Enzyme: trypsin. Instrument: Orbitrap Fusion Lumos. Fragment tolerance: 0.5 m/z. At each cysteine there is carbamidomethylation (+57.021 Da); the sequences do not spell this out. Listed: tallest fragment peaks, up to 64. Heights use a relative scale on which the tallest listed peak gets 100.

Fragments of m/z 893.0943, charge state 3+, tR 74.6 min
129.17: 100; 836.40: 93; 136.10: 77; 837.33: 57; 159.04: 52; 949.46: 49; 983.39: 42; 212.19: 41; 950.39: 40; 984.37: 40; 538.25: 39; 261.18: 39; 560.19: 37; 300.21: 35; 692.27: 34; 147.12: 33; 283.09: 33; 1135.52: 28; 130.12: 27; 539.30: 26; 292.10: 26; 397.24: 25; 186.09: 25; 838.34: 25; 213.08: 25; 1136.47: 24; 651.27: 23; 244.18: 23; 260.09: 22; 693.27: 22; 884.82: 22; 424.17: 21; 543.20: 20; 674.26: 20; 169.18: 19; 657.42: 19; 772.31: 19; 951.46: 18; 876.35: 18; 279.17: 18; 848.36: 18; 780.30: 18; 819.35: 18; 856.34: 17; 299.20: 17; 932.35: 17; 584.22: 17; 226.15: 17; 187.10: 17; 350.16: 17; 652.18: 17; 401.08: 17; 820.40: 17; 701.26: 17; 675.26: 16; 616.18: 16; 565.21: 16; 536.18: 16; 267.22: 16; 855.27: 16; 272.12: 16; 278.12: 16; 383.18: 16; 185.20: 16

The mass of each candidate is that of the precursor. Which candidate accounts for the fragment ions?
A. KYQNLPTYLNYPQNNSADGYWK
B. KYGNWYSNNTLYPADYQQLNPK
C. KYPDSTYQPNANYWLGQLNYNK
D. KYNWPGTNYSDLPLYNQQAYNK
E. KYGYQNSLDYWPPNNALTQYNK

C: KYPDSTYQPNANYWLGQLNYNK.

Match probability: 99%
Assignments:
136.10	imm Y
147.12	y1
159.04	imm W
261.18	y2
292.10	b2
424.17	y3
538.25	y4
651.27	y5
674.26	b6-H2O
692.27	b6
772.31	b13++
819.35	y7-NH3
836.40	y7
837.33	y7 13C
848.36	y14++
855.27	b7
949.46	y8
983.39	b8
1135.52	y9
1136.47	y9 13C